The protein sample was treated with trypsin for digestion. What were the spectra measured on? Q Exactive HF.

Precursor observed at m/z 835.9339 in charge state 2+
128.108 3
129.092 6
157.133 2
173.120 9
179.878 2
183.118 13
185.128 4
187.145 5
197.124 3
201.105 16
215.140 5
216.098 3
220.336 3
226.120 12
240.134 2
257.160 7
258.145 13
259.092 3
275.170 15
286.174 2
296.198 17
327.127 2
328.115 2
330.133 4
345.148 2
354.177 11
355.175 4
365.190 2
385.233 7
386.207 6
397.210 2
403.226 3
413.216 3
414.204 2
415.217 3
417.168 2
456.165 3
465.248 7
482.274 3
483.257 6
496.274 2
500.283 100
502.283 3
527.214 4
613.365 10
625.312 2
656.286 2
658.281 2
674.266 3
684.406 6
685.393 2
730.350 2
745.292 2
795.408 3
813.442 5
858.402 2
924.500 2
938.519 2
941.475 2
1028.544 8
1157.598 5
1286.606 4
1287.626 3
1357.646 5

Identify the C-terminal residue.
The residue is lysine (K).

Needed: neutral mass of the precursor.
1669.853 Da, i.e. (m/z − 1.00728) × 2.

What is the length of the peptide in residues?
Residues: 15.

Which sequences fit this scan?
VTIAEESQEALPQQK, very strong

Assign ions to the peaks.
mz,ion
157.133,int. IA-CO
185.128,int. IA
187.145,int. TI-CO
215.140,int. TI
216.098,int. SQ
226.120,int. PQ
257.160,y2-H2O
258.145,y2-NH3
259.092,int. EE
275.170,y2
286.174,int. TIA
296.198,b3-H2O
354.177,int. PQQ
386.207,y3-NH3
403.226,y3
415.217,int. TIAE
482.274,y4-H2O
483.257,y4-NH3
496.274,b5-H2O
500.283,y4
613.365,y5
625.312,b6-H2O
684.406,y6
730.350,b7
813.442,y7
1028.544,y9
1157.598,y10
1286.606,y11
1357.646,y12

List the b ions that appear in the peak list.
b7.

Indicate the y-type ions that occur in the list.
y2, y3, y4, y5, y6, y7, y9, y10, y11 and y12.

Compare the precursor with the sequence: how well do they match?
The error is +0.6 ppm relative to the theoretical m/z of 835.9334.